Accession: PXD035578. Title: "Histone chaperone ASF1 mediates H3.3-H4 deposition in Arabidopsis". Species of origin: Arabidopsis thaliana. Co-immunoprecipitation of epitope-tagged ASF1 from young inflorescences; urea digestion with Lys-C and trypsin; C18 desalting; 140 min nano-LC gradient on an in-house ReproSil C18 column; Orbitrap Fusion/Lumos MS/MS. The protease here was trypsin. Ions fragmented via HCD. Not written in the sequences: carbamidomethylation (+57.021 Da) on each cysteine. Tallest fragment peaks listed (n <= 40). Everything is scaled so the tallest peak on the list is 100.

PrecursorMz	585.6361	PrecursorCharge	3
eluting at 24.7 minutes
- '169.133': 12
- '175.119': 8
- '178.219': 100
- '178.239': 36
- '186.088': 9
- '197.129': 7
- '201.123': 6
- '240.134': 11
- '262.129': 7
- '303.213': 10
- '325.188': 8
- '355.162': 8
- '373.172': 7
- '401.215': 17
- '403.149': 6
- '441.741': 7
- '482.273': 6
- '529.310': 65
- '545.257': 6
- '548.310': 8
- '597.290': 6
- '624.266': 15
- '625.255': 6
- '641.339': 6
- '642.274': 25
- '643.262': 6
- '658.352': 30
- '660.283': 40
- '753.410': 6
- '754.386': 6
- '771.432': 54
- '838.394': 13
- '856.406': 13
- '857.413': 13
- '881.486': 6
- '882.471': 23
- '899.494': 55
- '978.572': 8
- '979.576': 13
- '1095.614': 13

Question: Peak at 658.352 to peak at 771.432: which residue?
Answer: Taking the difference yields 113.080, in agreement with leucine or isoleucine (L/I), residue mass 113.084.

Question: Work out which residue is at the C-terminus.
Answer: K, lysine.

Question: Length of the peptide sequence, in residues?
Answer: Its length is 15 residues.

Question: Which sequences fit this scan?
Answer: EKDTADPVQIEPERK 99%

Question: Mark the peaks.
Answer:
529.310	y(4)+
899.494	y(7)+
771.432	y(6)+
660.283	b(6)+
658.352	y(5)+
642.274	b(6)-H2O+
882.471	y(7)-NH3+
857.413	b(8)+ M+1
1095.614	y(9)+
838.394	b(8)-H2O+
856.406	b(8)+
169.133	internal PV-CO
240.134	b(2)-H2O+
303.213	y(2)+
355.162	b(3)-H2O+
325.188	internal PVQ
548.310	y(9)++
441.741	y(7)-NH3++
373.172	b(3)+
197.129	internal PV
641.339	y(11)++
881.486	y(7)-H2O+
545.257	b(5)+
643.262	b(6)-NH3+
403.149	internal DTAD

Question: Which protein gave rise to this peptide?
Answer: Protein IQ-DOMAIN 28 (IQD28, Q8GZ87), residues 430 to 444; it is shared, with other genes numbering 2.